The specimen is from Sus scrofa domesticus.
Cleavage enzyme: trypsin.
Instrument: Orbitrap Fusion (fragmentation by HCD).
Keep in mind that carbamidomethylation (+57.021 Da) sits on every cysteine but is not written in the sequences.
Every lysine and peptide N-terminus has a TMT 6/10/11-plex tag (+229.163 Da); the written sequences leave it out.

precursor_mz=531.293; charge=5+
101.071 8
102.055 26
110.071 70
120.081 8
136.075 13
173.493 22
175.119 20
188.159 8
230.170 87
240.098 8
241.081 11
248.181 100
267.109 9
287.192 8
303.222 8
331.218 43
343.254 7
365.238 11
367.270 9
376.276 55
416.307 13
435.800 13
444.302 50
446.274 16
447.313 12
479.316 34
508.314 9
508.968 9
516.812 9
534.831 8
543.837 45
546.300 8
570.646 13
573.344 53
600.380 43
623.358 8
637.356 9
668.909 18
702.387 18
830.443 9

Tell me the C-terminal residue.
That is lysine (K).

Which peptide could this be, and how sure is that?
TIEEQLDEEHLESHKK (confident, 99%)

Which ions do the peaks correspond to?
376.276 y1 +K; 367.270 y2++ +K; 435.800 y3++ +H; 479.316 y4++ +S; 543.837 y5++ +E; 600.380 y6++ +L; 668.909 y7++ +H; 446.274 y7+++; 570.646 y10+++ +DEE; 331.218 b1 +T; 444.302 b2 +I; 573.344 b3 +E; 702.387 b4 +E; 830.443 b5 +Q; 534.831 y5-H2O++; 303.222 a1; 416.307 a2; 267.109 int EH; 101.071 imm(Q); 102.055 imm(E); 110.071 imm(H); 230.170 intact tag